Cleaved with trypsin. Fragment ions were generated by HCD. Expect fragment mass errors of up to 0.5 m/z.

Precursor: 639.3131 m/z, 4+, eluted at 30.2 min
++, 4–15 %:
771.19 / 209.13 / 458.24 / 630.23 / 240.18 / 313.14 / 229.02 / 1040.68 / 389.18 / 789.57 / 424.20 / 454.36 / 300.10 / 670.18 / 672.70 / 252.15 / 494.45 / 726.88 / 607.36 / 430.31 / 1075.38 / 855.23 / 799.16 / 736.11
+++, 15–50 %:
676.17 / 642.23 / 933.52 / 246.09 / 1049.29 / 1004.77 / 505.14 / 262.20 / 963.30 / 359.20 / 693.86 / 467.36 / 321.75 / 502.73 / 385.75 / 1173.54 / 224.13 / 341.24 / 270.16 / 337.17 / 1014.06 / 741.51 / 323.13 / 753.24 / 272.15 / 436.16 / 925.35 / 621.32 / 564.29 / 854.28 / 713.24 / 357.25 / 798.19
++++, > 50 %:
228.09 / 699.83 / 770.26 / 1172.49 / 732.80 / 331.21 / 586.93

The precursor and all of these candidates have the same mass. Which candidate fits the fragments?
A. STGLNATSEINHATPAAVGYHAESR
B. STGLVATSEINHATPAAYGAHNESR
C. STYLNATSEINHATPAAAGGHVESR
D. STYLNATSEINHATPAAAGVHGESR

The peptide is STGLVATSEINHATPAAYGAHNESR (B).

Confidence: 99%
Peak identities: 228.09 (b3-H2O+); 246.09 (b3+); 262.20 (y2+); 321.75 (y5++); 341.24 (b4-H2O+); 357.25 (y6++); 359.20 (b4+); 385.75 (y7++); 458.24 (b5+); 467.36 (y8++); 502.73 (y9++); 505.14 (y4+); 586.93 (y11++); 630.23 (b7+); 642.23 (y5+); 672.70 (y13++); 676.17 (y19+++); 699.83 (y20+++); 713.24 (y6+); 741.51 (y14++); 753.24 (y7-NH3+); 770.26 (y7+); 771.19 (y7+ isotope); 789.57 (y23+++ or y15-H2O++); 933.52 (y8+); 963.30 (y18++); 1049.29 (y20++); 1075.38 (y10+); 1172.49 (y11+); 1173.54 (y11+ isotope)